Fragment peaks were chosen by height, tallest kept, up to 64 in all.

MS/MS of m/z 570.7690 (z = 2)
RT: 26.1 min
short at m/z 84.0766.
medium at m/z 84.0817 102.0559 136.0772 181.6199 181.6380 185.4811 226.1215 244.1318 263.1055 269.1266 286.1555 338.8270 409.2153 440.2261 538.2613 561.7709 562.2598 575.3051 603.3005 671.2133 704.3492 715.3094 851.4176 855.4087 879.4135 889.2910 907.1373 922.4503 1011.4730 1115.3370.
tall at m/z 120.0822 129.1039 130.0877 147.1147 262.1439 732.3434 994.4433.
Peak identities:
* 84.0817 = imm. K-NH3
* 102.0559 = imm. E
* 120.0822 = imm. F
* 129.1039 = y_1-H2O
* 130.0877 = y_1-NH3
* 136.0772 = imm. Y
* 147.1147 = y_1
* 244.1318 = y_2-H2O
* 262.1439 = y_2
* 263.1055 = internal-FD
* 269.1266 = b_2-NH3
* 286.1555 = b_2
* 409.2153 = y_3
* 538.2613 = y_4
* 561.7709 = precursor-H2O^2+
* 562.2598 = precursor-NH3^2+
* 575.3051 = a_5
* 603.3005 = b_5
* 704.3492 = a_6
* 715.3094 = b_6-NH3
* 732.3434 = b_6
* 851.4176 = a_7
* 855.4087 = y_7
* 879.4135 = b_7
* 994.4433 = b_8
Interpretation: REPGYEFDK (prob. 99%)
Mods: none
Error: -1.1 ppm
Explained intensity: 88%
Backbone bonds with an ion: 5 of 8
Observed mass: 1139.523 Da
Order not fixed by the main ion series: R1-E2, P3-Y5

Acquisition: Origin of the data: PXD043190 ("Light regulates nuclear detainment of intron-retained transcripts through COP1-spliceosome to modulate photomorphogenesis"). The specimen is from Arabidopsis thaliana. The sample: genotype: DCS2 overexpression (YFP tag); treatment: immunoprecipitation bait DCS2 (YFP tag). The digesting enzyme was trypsin. Data were collected with HCD fragmentation on Orbitrap Fusion.